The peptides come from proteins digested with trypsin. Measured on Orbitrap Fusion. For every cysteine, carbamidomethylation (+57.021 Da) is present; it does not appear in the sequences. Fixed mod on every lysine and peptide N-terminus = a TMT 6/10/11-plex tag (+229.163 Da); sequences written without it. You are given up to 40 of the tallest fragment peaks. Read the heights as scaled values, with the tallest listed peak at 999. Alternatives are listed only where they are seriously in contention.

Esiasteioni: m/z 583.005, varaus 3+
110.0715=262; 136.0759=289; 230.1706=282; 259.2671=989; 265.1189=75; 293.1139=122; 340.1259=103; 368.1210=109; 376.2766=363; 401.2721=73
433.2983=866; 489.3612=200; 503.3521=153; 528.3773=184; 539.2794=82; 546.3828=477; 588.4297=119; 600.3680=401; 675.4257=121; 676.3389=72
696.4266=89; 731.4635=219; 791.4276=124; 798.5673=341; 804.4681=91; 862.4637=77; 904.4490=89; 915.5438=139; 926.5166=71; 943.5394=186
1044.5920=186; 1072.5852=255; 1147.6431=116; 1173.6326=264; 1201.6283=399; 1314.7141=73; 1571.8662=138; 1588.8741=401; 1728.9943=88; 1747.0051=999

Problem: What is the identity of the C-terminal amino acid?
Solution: Lysine, written K.

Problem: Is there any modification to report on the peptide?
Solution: No modifications to list.

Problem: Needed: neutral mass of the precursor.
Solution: It comes to 1745.993 Da, via (m/z − 1.00728) × 3.

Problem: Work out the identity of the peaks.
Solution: 376.2766 (y1) | 433.2983 (y2) | 546.3828 (y3) | 675.4257 (y4) | 804.4681 (y5) | 1147.6431 (y8) | 600.3680 (b3) | 943.5394 (b6) | 1072.5852 (b7) | 1201.6283 (b8) | 1314.7141 (b9) | 696.4266 (b4-NH3) | 926.5166 (b6-NH3) | 915.5438 (a6) | 1044.5920 (a7) | 1173.6326 (a8) | 1747.0051 (parent) | 230.1706 (cleaved tag)

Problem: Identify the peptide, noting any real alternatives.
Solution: VRDLTEEELGK - confident, 99%

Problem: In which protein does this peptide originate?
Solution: Small ribosomal subunit protein uS13 (rpsM, P20282), residues 45 to 55.

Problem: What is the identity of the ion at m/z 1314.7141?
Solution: That's b9 at m/z 1314.7141, in other words the first 9 residues (VRDLTEEEL), charge 1+.

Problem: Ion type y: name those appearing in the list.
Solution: y1, y2, y3, y4, y5 and y8.